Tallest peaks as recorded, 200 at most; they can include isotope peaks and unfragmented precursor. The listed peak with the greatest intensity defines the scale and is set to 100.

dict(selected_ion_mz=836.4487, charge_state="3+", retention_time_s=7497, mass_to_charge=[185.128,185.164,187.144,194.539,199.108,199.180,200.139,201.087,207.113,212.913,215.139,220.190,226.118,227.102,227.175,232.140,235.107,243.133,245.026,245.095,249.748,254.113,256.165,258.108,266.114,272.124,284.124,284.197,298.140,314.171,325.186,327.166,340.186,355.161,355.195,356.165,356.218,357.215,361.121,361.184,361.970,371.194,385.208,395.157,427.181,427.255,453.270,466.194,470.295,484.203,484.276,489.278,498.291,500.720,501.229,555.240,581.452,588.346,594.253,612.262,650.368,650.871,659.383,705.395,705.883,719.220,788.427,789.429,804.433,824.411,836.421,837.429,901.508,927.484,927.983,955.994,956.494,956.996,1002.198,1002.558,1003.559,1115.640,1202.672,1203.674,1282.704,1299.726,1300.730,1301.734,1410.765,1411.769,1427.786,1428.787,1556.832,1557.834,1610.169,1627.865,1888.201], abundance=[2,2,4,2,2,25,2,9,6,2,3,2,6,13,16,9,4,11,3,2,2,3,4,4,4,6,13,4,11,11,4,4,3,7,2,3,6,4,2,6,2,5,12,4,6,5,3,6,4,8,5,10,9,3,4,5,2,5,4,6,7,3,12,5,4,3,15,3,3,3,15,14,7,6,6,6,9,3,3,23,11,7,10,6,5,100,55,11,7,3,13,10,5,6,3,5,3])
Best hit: LLEAAVGPEAEQPSITIEAVKEGR (firm)
Mods: none
Elemental formula: C109H183N29O38
Calculated monoisotopic mass: 2506.3279 Da
Error: -1.4 ppm
Source protein: Ribosome maturation factor RimP (rimP, Q8KFT3)
Species: Chlorobaculum tepidum
Observed mass: 2506.324 Da
What each peak is:
232.140	y2 +GR
361.184	y3 +E
489.278	y4 +K
588.346	y5 +V
659.383	y6 +A
788.427	y7 +E
901.508	y8 +I
1002.558	y9 +T
1115.640	y10 +I
1202.672	y11 +S
1299.726	y12 +P
650.368	y12++
1427.786	y13 +Q
1556.832	y14 +E
1627.865	y15 +A
927.484	y17++ +PE
955.994	y18++ +G
227.175	b2 +LL
356.218	b3 +E
427.255	b4 +A
498.291	b5 +A
1282.704	y12-NH3
1410.765	y13-NH3
705.395	y13-H2O++
705.883	y13-NH3++
199.180	a2
470.295	a5
187.144	IT-CO internal
199.108	PE-CO internal
201.087	EA internal
215.139	IT internal
226.118	QP internal
227.102	PE internal
243.133	LE internal
254.113	EAA-H2O internal
258.108	EQ internal
266.114	GPE-H2O internal
272.124	EAA internal
284.124	GPE internal
298.140	PEA internal
314.171	LEA internal
325.186	AVGP internal
355.161	EQP internal
357.215	VKE internal
371.194	EAAV internal
385.208	LEAA internal
427.181	PEAE internal
555.240	PEAEQ internal
356.165	EQP internal M+1
650.871	y12++ M+1
789.429	y7 M+1
927.983	y17++ M+1
956.494	y18++ M+1
956.996	y18++ M+2
1003.559	y9 M+1
1203.674	y11 M+1
1300.730	y12 M+1
1301.734	y12 M+2
1411.769	y13-NH3 M+1
1428.787	y13 M+1
1557.834	y14 M+1

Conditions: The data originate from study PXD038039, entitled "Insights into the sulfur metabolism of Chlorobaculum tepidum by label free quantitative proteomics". organism=Chlorobaculum tepidum TLS. Sample conditions: material: whole cell lysate; time: 20 hours post incubation. Peptides were produced with trypsin as the protease. The experiment used HCD for fragmentation.